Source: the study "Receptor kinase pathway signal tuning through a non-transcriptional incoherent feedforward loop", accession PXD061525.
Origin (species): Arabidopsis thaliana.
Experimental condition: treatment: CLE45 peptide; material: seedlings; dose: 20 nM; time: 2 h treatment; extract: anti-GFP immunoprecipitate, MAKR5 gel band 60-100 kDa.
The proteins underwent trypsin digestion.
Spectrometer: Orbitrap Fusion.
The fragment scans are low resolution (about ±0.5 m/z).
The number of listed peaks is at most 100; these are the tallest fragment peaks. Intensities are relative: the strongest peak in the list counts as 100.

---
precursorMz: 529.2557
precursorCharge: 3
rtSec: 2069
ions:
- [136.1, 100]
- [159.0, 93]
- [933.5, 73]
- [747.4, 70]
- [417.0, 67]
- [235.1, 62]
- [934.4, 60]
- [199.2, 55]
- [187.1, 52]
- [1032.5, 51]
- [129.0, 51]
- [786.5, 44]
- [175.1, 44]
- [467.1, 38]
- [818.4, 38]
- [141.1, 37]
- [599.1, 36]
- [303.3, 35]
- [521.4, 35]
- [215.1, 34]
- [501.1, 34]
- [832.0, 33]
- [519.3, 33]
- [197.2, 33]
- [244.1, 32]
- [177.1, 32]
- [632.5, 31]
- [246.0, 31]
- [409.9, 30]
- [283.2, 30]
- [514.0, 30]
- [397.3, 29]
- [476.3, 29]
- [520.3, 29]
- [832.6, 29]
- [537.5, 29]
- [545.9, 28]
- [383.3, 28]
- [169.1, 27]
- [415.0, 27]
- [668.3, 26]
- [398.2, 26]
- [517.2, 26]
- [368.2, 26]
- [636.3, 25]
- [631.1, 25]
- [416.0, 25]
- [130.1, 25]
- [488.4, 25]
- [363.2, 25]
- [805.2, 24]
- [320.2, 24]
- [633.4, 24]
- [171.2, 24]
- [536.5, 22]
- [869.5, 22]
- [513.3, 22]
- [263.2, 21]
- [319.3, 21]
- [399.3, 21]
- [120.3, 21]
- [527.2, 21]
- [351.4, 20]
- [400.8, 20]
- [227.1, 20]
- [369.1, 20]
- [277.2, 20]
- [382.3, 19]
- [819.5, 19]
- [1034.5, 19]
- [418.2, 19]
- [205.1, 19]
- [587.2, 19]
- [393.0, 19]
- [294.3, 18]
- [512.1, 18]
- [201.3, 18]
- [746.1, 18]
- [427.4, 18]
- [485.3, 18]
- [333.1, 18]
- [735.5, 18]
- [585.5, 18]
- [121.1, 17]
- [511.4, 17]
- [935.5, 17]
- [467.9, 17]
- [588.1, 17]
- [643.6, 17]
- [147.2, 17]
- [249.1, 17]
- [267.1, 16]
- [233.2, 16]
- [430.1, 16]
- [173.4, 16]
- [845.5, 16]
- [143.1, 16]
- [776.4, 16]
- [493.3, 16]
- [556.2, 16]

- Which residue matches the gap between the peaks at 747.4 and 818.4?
  Observed 71.0, residue mass 71.0, matched to alanine (A).

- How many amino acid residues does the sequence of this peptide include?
  It contains 14 residues.

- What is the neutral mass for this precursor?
  1584.745 Da, where the mass equals 3 times (m/z − 1.00728).

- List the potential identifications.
  DAGFYVDADLTDRK - 0.99

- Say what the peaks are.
  Y immonium 136.1, y1 147.2, b2 187.1, b3 244.1, y2 303.3, a4 363.2, y7²⁺ 409.9, y8²⁺ 467.1, y4 519.3, y5 632.5, y6 747.4, y7 818.4, y7 13C 819.5, y8 933.5, y9 1032.5

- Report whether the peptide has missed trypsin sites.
  The count is 1, after R13.

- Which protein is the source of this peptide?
  Threonine--tRNA ligase, mitochondrial 1 (THRRS, O04630), residues 637 to 650; it is shared, with other genes numbering 3.

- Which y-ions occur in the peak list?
  y1, y2, y4, y5, y6, y7, y8 and y9.

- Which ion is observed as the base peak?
  The peak at m/z 136.1 is Y immonium: the immonium ion of tyrosine.